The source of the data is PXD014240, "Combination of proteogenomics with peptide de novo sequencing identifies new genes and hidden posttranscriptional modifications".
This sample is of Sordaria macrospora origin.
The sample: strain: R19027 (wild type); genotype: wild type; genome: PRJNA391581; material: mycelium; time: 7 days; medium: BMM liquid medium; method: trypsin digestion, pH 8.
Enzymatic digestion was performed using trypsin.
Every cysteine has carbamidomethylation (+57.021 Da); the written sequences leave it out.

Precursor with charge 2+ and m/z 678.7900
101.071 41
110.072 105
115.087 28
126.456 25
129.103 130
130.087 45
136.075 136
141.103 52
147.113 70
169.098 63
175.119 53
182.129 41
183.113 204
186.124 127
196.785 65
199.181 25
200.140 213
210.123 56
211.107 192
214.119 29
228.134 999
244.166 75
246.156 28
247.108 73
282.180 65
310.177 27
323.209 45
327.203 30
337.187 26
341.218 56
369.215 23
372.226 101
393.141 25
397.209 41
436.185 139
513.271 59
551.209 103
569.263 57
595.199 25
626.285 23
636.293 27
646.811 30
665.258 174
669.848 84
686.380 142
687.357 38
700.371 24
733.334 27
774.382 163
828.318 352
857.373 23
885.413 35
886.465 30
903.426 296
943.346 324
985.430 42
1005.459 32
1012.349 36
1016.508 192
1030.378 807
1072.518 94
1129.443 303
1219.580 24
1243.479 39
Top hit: LNVSDYNDCEK
P(correct): 0.99
Other possibilities: none in contention
Modifications: only the fixed ones; Chemical formula: C55H85N15O23S; Cleavages seen: 9 of 10; Source protein: L-xylulose reductase (SMACR_05842, A0A8S8ZL83); Position in protein: 83-93; Organism: Sordaria macrospora
What each peak is:
129.103 → y1-H2O+
130.087 → y1-NH3+
136.075 → Y immonium
147.113 → y1+
186.124 → int(NV-CO)
200.140 → a2+
210.123 → b2-H2O+
211.107 → b2-NH3+
214.119 → int(NV)
228.134 → b2+
310.177 → b3-NH3+
327.203 → b3+
393.141 → int(DYN)
397.209 → b4-NH3+
436.185 → y3+
551.209 → y4+
665.258 → y5+
828.318 → y6+
943.346 → y7+
1030.378 → y8+
1129.443 → y9+
1243.479 → y10+